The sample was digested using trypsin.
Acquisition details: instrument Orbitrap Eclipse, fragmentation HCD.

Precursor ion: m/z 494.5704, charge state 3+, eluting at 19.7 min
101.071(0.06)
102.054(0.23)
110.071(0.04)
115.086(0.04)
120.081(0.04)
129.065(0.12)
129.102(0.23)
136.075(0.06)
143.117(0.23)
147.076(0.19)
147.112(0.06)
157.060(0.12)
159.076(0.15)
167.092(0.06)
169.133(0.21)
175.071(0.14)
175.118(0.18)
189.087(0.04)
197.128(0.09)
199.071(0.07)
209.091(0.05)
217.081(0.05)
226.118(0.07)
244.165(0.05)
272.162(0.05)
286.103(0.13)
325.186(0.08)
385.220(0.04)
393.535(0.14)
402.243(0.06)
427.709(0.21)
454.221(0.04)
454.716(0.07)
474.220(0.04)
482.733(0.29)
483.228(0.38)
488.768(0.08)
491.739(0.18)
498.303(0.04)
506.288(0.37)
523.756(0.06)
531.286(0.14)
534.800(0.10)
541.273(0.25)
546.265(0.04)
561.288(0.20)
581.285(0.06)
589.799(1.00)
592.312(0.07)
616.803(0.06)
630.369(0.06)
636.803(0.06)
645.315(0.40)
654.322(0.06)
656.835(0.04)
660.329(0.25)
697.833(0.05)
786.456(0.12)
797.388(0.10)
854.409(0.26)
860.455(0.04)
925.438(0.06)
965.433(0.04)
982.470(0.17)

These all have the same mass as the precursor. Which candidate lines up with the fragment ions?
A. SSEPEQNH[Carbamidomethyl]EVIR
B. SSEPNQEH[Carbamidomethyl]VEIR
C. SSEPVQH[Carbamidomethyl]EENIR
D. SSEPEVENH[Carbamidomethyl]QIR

The answer is C, SSEPVQH[Carbamidomethyl]EENIR. The counts of b and y ions that match are 6 for A, 6 for B, 13 for C and 6 for D.

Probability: 0.90
Identified fragments:
- 175.12: y1
- 402.24: y3
- 531.29: y4
- 660.33: y5
- 854.41: y6
- 427.71: y6 2+
- 982.47: y7
- 491.74: y7 2+
- 541.27: y8 2+
- 589.80: y9 2+
- 393.54: y9 3+
- 654.32: y10 2+
- 697.83: y11 2+
- 175.07: b2
- 385.22: y3-NH3
- 965.43: y7-NH3
- 482.73: y7-H2O 2+
- 483.23: y7-NH3 2+
- 581.29: y9-NH3 2+
- 645.32: y10-H2O 2+
- 157.06: b2-H2O
- 286.10: b3-H2O
- 147.08: a2
- 169.13: internal-PV-CO
- 189.09: internal-SE-CO
- 197.13: internal-PV
- 199.07: internal-SE-H2O
- 217.08: internal-SE
- 325.19: internal-PVQ
- 101.07: imm Q
- 102.05: imm E
- 110.07: imm H